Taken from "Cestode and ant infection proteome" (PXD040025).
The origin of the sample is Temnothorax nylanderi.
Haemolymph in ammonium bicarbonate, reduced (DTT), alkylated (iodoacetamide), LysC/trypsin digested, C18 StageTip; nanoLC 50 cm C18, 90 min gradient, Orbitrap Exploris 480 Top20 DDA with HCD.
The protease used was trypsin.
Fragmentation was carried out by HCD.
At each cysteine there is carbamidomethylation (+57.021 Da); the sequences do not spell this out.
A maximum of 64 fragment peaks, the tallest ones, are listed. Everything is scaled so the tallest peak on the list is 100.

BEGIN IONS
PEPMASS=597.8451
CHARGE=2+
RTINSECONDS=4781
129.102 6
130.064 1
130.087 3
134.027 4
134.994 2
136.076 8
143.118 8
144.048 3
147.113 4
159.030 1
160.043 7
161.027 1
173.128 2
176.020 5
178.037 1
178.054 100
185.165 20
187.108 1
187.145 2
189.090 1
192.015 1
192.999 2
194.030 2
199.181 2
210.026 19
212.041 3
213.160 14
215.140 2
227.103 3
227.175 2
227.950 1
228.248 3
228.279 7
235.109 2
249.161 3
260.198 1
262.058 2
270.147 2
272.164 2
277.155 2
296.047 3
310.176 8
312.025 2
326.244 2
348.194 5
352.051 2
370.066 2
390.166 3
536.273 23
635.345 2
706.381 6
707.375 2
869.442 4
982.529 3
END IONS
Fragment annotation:
| m/z | ion |
|---|---|
| 147.113 | y1+ |
| 310.176 | y2+ |
| 536.273 | y4+ |
| 635.345 | y5+ |
| 706.381 | y6+ |
| 869.442 | y7+ |
| 982.529 | y8+ |
| 213.160 | b2+ |
| 326.244 | b3+ |
| 129.102 | y1-H2O+ |
| 130.087 | y1-NH3+ |
| 185.165 | a2+ |
| 348.194 | int LYA |
| 390.166 | int PEY |
| 136.076 | imm. Y |
Putative peptide: VILYAVPEYK, near certain
Calculated monoisotopic mass: 1193.6696 Da
Precursor neutral mass: 1193.676 Da